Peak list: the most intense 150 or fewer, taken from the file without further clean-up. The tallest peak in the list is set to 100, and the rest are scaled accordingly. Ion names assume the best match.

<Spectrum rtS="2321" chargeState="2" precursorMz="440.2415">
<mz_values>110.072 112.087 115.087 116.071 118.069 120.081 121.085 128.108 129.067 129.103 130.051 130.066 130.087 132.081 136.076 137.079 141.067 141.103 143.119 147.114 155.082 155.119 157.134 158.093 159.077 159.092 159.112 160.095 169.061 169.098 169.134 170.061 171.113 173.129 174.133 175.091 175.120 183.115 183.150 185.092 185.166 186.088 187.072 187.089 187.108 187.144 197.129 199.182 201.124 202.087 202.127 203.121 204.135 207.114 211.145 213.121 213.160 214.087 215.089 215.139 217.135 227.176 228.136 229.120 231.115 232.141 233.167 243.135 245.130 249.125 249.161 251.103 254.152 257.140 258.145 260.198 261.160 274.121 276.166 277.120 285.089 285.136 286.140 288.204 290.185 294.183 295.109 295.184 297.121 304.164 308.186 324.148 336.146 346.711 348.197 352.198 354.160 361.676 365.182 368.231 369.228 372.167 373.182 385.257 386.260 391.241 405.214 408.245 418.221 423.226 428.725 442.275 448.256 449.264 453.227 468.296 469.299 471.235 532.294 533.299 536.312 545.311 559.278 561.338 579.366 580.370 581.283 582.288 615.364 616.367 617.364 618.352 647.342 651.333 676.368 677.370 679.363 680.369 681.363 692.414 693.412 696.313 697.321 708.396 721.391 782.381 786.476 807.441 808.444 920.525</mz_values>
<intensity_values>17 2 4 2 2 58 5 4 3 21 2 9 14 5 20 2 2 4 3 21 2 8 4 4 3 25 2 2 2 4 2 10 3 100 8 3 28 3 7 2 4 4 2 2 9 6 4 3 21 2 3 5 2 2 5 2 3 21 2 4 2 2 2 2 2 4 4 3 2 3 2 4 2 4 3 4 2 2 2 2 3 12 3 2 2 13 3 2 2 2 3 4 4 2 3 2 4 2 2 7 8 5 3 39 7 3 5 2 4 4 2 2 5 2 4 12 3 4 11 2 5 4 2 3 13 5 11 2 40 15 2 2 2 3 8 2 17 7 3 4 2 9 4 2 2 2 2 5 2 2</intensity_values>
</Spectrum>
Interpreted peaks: 173.129 a2; 120.081 Imm-F; 615.364 y5-CH4SO; 385.257 y3; 175.120 y1; 201.124 b2; 679.363 y5; 616.367 y5-CH4SO iso1; 468.296 y4-CH4SO; 532.294 y4; 174.133 a2 iso1; 386.260 y3 iso1; 368.231 y3-NH3; 680.369 y5 iso1; 121.085 Imm-F iso1; 158.093 y1-NH3; 469.299 y4-CH4SO iso1; 348.197 b3; 183.115 b2-H2O; 202.127 b2 iso1; 408.245 prec-CH4SO++; 112.087 Imm-R-NH3; 533.299 y4 iso1; 288.204 y2
Potential peptides:
1) SLFM[Oxidation]PLR	80%
Precursor neutral mass: 878.468 Da

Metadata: Digested with trypsin. Note that fragmentation was by HCD.